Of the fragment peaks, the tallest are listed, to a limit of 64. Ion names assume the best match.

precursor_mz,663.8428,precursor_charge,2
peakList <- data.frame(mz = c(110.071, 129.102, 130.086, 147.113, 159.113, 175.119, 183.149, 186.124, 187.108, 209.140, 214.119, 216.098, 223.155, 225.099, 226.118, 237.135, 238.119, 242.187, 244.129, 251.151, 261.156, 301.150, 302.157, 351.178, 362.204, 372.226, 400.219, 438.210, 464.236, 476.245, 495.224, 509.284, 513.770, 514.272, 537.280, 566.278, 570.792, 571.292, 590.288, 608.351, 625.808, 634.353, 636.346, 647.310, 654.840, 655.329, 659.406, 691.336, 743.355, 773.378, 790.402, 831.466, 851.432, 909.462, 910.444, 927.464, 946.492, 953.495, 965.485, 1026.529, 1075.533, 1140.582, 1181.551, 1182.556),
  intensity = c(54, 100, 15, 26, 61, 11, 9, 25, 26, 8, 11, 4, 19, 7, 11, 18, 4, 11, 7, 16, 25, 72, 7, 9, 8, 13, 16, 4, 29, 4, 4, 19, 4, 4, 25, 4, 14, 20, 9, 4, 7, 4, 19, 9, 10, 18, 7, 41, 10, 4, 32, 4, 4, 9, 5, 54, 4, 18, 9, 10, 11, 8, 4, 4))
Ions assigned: H immonium 110.071, y1-H2O 129.102, y1-NH3 130.086, y1 147.113, a2 159.113, int. VN-CO 186.124, b2 187.108, int. VH-CO 209.140, int. VN 214.119, int. TN 216.098, int. VH 237.135, y2-NH3 244.129, y2 261.156, b3 301.150, int. NVH 351.178, y3 362.204, a4 372.226, b4 400.219, y8²⁺ 464.236, y4 476.245, a5 509.284, y9²⁺ 513.770, y9²⁺ 13C 514.272, b5 537.280, y10²⁺ 570.792, y10²⁺ 13C 571.292, y5 590.288, a6 608.351, b6 636.346, p-H2O²⁺ 654.840, p-NH3²⁺ 655.329, y6 691.336, y7-NH3 773.378, y7 790.402, b8 851.432, y8-H2O 909.462, y8-NH3 910.444, y8 927.464, b9 965.485, y9 1026.529, y10 1140.582
Rank 1: SVNVHVTNNTNK (confidence 99%)
PTMs: none; Formula: C54H91N19O20; Precursor mass error: +1.7 ppm; Share of listed intensity explained: 82%; Backbone bonds with an ion: 10 of 11; Species: Homo sapiens; Precursor neutral mass: 1325.671 Da

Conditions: The sample was prepared from Homo sapiens. Recorded for this sample: material: peripheral blood mononuclear cell nuclear extract; treatment: none (nuclear proteome); extract: nuclear extract, FASP digest; method: label-free, SAX fractionation; fraction: SAX pH 11. The experiment used HCD for fragmentation.